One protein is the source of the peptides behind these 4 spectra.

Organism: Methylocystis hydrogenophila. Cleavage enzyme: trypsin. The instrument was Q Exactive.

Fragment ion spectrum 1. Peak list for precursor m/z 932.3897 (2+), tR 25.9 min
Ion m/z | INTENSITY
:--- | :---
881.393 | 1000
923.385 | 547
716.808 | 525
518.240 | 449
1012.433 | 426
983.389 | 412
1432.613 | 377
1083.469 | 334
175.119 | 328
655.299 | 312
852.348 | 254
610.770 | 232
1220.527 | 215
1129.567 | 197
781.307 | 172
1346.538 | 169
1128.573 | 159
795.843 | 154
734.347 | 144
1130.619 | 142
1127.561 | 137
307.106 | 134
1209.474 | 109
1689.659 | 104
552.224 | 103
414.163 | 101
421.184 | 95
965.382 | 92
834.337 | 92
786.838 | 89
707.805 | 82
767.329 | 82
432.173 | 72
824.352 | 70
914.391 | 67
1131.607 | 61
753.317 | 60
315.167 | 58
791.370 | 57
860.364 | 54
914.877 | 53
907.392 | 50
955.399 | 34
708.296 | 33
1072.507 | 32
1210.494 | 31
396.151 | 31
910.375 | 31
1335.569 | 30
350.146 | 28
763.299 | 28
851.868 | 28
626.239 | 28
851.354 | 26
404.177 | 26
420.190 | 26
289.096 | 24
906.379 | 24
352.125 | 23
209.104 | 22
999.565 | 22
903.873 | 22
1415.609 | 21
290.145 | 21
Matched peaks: y1 +R at 175.12; y2 +D at 290.15; y3 +M at 421.18; y4 +P at 518.24; y5 +H at 655.30; y7 +PE at 881.39; y8 +M at 1012.43; y9 +A at 1083.47; y10 +H at 1220.53; y10++ at 610.77; y11 +D at 1335.57; y12 +P at 1432.61; y12++ at 716.81; y13++ +T at 767.33; y14++ +G at 795.84; y15++ +E at 860.36; y16++ +S at 903.87; b5 at 432.17; b8 +PDH at 781.31; b9 +A at 852.35; b10 +M at 983.39; b12 +PE at 1209.47; b13 +H at 1346.54; b16 +PMD at 1689.66; y12-H2O++ at 707.81; y12-NH3++ at 708.30; y14-H2O++ at 786.84; y15-H2O++ at 851.35; b5-H2O at 414.16; b7-H2O at 626.24; b8-H2O at 763.30; b9-H2O at 834.34; b10-H2O at 965.38; a5 at 404.18; a8 at 753.32; a9 at 824.35; a10 at 955.40; parent-H2O++ at 923.39; int. HA at 209.10; int. PDH at 350.15; int. PDHAM at 552.22
Top candidate: GSEGTPDHAMPEHPMDR
Probability correct: 99%
Other candidates: none close

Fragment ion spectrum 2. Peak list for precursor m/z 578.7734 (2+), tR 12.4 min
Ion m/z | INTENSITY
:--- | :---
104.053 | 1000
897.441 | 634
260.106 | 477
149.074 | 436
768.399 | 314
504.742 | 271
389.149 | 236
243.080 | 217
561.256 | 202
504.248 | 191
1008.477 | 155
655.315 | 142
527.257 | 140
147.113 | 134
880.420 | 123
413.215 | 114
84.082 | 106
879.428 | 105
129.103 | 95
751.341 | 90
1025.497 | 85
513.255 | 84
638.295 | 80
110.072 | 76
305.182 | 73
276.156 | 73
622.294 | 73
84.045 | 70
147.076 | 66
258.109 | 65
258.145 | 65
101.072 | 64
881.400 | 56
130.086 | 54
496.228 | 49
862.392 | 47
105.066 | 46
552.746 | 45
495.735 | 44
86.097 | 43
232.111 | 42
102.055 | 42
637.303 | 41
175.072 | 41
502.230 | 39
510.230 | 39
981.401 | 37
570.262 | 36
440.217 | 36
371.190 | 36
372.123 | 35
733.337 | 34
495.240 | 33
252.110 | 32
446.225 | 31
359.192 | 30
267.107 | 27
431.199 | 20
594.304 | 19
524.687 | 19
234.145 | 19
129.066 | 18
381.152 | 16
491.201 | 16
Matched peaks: y1 +K at 147.11; y2 +E at 276.16; y3 +H at 413.22; y4 +N at 527.26; y5 +Q at 655.32; y6 +L at 768.40; y7 +E at 897.44; y8 +Q at 1025.50; y8++ at 513.26; b2 +MQ at 260.11; b3 +E at 389.15; b4 +L at 502.23; b7 +QNH at 881.40; y1-H2O at 129.10; y1-NH3 at 130.09; y2-H2O at 258.15; y4-NH3 at 510.23; y5-H2O at 637.30; y5-NH3 at 638.30; y7-H2O at 879.43; y7-NH3 at 880.42; y7-H2O++ at 440.22; y8-NH3 at 1008.48; y8-H2O++ at 504.25; y8-NH3++ at 504.74; b2-NH3 at 243.08; b3-NH3 at 372.12; a2 at 232.11; parent-NH3++ at 570.26; int. NH at 252.11; int. QE at 258.11; int. HE at 267.11; int. QEL at 371.19; int. NHE at 381.15; imm. E-H2O at 84.05; imm. K-NH3 at 84.08; imm. L/I at 86.10; imm. Q at 101.07; imm. E at 102.06; imm. M at 104.05; imm. H at 110.07
Top candidate: MQELQNHEK
Probability correct: 99%
Other candidates: none close

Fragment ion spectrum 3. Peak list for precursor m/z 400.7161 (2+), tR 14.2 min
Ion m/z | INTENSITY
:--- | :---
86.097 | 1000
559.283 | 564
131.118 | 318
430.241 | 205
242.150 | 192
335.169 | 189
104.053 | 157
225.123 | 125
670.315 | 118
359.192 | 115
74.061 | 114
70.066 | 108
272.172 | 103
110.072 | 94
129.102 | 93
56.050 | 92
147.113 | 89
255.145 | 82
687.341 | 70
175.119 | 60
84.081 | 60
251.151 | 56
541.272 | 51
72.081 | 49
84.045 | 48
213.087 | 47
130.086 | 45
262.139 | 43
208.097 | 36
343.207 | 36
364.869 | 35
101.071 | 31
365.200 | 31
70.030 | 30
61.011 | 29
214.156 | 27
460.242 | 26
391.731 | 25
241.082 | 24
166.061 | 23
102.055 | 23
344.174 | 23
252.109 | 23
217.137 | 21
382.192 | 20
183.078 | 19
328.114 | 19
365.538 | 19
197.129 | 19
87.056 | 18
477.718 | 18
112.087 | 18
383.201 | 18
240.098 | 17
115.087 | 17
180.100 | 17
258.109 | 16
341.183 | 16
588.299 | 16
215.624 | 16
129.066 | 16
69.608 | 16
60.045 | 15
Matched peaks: y1 +R at 175.12; y2 +P at 272.17; y3 +A at 343.21; y4 +S at 430.24; y4++ at 215.62; y5 +E at 559.28; y6 +Q at 687.34; y6++ at 344.17; b2 +LQ at 242.15; y2-NH3 at 255.15; y5-H2O at 541.27; y6-NH3 at 670.32; y6-H2O++ at 335.17; b2-NH3 at 225.12; a2 at 214.16; int. QE-H2O at 240.10; int. QE at 258.11; imm. S at 60.05; imm. P at 70.07; imm. E-H2O at 84.05; imm. L/I at 86.10; imm. Q at 101.07; imm. E at 102.06; imm. R-NH3 at 112.09
Top candidate: LQESAPR
Probability correct: 99%
Other candidates: none close

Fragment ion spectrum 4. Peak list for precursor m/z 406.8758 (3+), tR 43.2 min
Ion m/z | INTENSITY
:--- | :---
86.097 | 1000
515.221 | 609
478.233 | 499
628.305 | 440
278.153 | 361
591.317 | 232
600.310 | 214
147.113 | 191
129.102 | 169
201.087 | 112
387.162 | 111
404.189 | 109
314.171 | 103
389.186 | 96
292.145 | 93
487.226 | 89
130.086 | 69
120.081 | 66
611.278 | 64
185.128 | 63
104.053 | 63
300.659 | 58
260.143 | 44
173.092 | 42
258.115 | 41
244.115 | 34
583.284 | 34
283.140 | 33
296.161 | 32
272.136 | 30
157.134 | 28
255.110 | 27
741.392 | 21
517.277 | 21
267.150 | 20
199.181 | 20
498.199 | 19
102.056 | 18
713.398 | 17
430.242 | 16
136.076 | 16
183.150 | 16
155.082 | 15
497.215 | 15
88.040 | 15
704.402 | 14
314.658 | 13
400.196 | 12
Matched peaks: y1 +K at 147.11; y2 +M at 278.15; y4 +AE at 478.23; y5 +I at 591.32; y5++ at 296.16; y6 +L at 704.40; b2 +DR at 272.14; b3 +D at 387.16; b4 +Q at 515.22; b4++ at 258.12; b5 +L at 628.31; b5++ at 314.66; b6 +I at 741.39; y1-H2O at 129.10; y1-NH3 at 130.09; y2-H2O at 260.14; y3-H2O at 389.19; b2-NH3 at 255.11; b4-H2O at 497.22; b4-NH3 at 498.20; b5-NH3 at 611.28; a1 at 88.04; a4 at 487.23; a5 at 600.31; a6 at 713.40; int. IA-CO at 157.13; int. AE-CO at 173.09; int. IA at 185.13; int. AE at 201.09; int. IAE at 314.17; int. RDQ at 400.20; imm. L/I at 86.10; imm. E at 102.06; imm. M at 104.05
Top candidate: DRDQLIAEMK
Probability correct: 99%
Other candidates: none close

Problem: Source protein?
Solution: DUF4175 domain-containing protein (F7D13_17235, A0ABX6ERY9, Methylocystis rosea).

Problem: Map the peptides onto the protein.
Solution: MQELQNHEK (48-56), DRDQLIAEMK (63-72), LQESAPR (88-94), GSEGTPDHAMPEHPMDR (95-111).

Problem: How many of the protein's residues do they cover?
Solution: The peptides cover 43 of the 111 residues, i.e. 39%.